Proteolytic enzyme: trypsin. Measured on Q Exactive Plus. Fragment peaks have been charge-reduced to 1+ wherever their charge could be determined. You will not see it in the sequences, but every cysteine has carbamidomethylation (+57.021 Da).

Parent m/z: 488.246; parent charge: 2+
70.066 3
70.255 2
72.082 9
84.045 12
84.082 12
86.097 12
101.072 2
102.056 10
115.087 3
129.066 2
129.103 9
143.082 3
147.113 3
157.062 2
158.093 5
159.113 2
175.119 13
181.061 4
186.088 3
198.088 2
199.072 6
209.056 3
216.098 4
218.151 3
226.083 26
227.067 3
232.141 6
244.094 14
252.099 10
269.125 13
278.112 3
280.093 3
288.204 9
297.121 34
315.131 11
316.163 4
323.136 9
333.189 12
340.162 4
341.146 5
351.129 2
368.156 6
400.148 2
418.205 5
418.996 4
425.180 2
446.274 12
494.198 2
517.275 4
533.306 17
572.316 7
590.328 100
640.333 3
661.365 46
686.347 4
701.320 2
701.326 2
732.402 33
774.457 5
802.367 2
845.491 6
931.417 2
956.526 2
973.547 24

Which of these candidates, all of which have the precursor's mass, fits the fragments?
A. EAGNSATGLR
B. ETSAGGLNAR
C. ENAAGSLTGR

The answer is C.

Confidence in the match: 0.99
Annotated peaks: {"y_1": 175.12, "y_2": 232.14, "y_3": 333.19, "y_4": 446.27, "y_5": 533.31, "y_6": 590.33, "y_7": 661.37, "y_8": 732.40, "b_2": 244.09, "b_3": 315.13, "y_1-NH3": 158.09, "y_3-NH3": 316.16, "y_6-H2O": 572.32, "b_2-H2O": 226.08, "b_2-NH3": 227.07, "b_3-H2O": 297.12, "b_4-H2O": 368.16, "b_5-H2O": 425.18, "a_1": 102.06, "a_2": 216.10, "int. AG-CO": 101.07, "int. AA-CO": 115.09, "int. AG": 129.07, "int. AA": 143.08, "int. NA": 186.09, "immonium E-H2O": 84.05, "immonium L/I": 86.10}